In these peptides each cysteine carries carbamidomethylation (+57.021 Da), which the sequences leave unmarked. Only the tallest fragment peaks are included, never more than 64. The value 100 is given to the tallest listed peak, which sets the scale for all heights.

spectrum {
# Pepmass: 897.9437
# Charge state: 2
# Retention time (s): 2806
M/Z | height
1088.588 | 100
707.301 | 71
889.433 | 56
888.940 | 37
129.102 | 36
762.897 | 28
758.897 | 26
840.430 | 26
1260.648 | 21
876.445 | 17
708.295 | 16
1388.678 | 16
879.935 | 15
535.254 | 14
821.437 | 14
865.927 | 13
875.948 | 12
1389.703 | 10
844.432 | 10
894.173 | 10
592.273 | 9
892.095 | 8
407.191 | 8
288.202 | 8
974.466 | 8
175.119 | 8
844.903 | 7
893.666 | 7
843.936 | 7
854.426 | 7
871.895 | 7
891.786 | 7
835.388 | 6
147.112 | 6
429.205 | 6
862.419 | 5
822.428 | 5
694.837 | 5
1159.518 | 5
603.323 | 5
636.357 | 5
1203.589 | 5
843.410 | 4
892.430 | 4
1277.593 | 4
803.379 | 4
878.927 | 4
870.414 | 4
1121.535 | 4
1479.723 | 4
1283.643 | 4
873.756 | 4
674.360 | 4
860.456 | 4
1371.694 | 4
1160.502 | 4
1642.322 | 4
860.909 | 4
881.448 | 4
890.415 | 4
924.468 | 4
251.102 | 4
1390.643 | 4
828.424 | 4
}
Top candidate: DYKQGDPGIFAWEIR - 99%
Molecular formula: C83H119N21O24
Explained intensity: 56%
Backbone bonds with an ion: 11 of 14
Order taken from the database: P7-I9, W12-E13
Marked peaks: y1 at 175.119, a2 at 251.102, y2 at 288.202, b3 at 407.191, b4 at 535.254, b5 at 592.273, y4 at 603.323, y5 at 674.360, b6 at 707.301, y13 2+ at 758.897, y6 at 821.437, y14 2+ at 840.430, prec-H2O 2+ at 888.940, prec-NH3 2+ at 889.433, b9 at 974.466, y9 at 1088.588, b10 at 1121.535, y11 at 1260.648, y12 at 1388.678

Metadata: Conditions of this sample: run type: standard. Fragmentation mode: HCD. Material: synthetic peptides.